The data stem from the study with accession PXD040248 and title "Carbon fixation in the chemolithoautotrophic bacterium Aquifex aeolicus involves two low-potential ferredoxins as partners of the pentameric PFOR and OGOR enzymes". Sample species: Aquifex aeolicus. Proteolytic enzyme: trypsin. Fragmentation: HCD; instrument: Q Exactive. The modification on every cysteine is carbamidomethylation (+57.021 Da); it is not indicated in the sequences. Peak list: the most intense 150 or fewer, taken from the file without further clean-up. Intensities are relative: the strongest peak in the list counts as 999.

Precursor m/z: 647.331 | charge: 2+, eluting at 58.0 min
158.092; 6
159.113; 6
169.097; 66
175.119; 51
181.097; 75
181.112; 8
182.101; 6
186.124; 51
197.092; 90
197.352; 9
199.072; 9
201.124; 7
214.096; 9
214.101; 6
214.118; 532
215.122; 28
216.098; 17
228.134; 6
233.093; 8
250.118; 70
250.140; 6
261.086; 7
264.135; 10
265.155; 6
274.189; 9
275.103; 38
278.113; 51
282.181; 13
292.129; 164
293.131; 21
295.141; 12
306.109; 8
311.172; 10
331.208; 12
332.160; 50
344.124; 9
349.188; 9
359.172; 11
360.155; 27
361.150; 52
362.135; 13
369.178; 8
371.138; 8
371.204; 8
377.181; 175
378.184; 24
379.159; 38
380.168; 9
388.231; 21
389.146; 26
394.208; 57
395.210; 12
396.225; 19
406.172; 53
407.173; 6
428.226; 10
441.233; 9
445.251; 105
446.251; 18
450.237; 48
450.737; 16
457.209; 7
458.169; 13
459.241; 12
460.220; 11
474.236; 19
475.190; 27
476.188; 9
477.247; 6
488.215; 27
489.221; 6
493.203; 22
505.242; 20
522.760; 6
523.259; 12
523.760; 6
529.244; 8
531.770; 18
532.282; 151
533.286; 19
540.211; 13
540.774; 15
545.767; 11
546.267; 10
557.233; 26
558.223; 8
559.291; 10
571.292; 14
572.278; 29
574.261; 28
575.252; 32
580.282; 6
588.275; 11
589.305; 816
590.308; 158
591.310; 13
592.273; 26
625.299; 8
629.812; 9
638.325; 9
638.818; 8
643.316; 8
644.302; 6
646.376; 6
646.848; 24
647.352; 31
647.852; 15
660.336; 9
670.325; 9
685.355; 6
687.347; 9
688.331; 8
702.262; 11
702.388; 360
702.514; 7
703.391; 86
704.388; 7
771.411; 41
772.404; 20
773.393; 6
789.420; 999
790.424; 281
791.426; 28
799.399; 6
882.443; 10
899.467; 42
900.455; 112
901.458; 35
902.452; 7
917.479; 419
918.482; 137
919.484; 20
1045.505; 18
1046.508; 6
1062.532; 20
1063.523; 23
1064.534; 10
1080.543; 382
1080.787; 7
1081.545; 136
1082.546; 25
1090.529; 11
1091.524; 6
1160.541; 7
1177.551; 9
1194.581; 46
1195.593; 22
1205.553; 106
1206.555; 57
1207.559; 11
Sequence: VNYQSIGSGGGVR
Reliability: 99%
PTMs: none
Chemical formula: C54H88N18O19
Explained intensity: 84%
Cleavages seen: 12 of 12
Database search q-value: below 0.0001
Protein: Phosphate-binding protein (pstS, O67815)
Organism: Aquifex aeolicus
Peak labels: y1 +R 175.119, y2 +V 274.189, y3 +G 331.208, y4 +G 388.231, y5 +G 445.251, y6 +S 532.282, y7 +G 589.305, y8 +I 702.388, y9 +S 789.420, y10 +Q 917.479, y10++ 459.241, y11 +Y 1080.543, y11++ 540.774, y12 +N 1194.581, b2 +VN 214.118, b3 +Y 377.181, b4 +Q 505.242, b5 +S 592.273, y1-NH3 158.092, y4-NH3 371.204, y5-NH3 428.226, y7-H2O 571.292, y7-NH3 572.278, y9-H2O 771.411, y10-H2O 899.467, y10-NH3 900.455, y10-H2O++ 450.237, y11-H2O 1062.532, y11-NH3 1063.523, y11-H2O++ 531.770, y12-NH3 1177.551, b2-NH3 197.092, b3-H2O 359.172, b3-NH3 360.155, b4-NH3 488.215, b5-H2O 574.261, b6-H2O 687.347, b6-NH3 688.331, a2 186.124, a3 349.188, a4 477.247, p-H2O++ 638.325, p-NH3++ 638.818, int. SI 201.124, int. QS 216.098, int. NY-CO 250.118, int. YQ-CO 264.135, int. NY 278.113, int. YQ 292.129, int. YQS-H2O 361.150, int. YQS 379.159, int. NYQ 406.172, int. NYQS 493.203, b2 isotope 215.122, int. YQ isotope 293.131, b3 isotope 378.184, int. NYQ isotope 407.173, y5 isotope 446.251, y10-H2O++ isotope 450.737, b4-NH3 isotope 489.221, y6 isotope 533.286, y7 isotope 590.308, y7 2nd isotope 591.310, y8 isotope 703.391, y8 2nd isotope 704.388, y9 isotope 790.424, y9 2nd isotope 791.426, y10-NH3 isotope 901.458, y10 isotope 918.482, y10 2nd isotope 919.484, y11-NH3 isotope 1064.534, y11 isotope 1081.545, y11 2nd isotope 1082.546, y12 isotope 1195.593